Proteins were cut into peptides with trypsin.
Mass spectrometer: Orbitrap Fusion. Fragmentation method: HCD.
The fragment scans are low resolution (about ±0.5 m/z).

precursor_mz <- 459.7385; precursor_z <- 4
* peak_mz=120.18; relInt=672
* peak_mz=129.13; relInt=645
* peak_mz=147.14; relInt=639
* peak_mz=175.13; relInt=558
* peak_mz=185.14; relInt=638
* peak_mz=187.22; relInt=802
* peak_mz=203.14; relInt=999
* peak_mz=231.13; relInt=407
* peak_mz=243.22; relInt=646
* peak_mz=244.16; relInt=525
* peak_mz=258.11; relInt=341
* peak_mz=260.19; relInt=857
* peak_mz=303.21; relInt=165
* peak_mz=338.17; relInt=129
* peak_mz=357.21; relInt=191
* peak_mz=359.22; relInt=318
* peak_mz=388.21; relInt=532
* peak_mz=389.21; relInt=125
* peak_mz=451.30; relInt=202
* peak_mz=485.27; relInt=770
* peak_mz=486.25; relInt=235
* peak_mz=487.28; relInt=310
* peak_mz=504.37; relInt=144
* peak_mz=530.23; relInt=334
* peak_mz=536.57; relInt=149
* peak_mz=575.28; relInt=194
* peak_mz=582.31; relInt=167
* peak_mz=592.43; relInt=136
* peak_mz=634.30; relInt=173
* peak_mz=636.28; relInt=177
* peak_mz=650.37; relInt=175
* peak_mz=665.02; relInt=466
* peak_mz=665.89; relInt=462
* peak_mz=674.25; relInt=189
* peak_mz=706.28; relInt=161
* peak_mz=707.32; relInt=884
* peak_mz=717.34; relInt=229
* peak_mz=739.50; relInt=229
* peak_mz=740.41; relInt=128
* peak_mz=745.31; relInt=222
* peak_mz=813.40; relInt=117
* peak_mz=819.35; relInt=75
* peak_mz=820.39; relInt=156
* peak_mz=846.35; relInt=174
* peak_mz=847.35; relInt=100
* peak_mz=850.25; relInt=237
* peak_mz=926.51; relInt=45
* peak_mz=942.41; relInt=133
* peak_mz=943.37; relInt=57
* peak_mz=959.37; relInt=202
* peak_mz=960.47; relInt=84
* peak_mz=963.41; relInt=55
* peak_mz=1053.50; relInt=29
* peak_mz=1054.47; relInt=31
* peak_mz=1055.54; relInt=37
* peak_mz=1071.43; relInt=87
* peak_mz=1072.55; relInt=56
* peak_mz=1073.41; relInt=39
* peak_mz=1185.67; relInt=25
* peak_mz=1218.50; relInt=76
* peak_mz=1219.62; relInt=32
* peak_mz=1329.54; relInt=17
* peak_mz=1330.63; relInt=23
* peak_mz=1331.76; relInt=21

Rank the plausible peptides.
MVQFEENGRKEIDIK
Est. probability: 0.99

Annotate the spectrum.
- y(1), 147.14
- y(2), 260.19
- y(6), 745.31
- y(7)(2+), 451.30
- y(12)(2+), 739.50
- b(2), 231.13
- b(3), 359.22
- b(10), 1219.62
- y(1)-18, 129.13
- y(2)-17, 243.22
- y(3)-18, 357.21
- y(9)-17, 1055.54
- y(10)-18(2+), 592.43
- a(2), 203.14
- immonium F, 120.18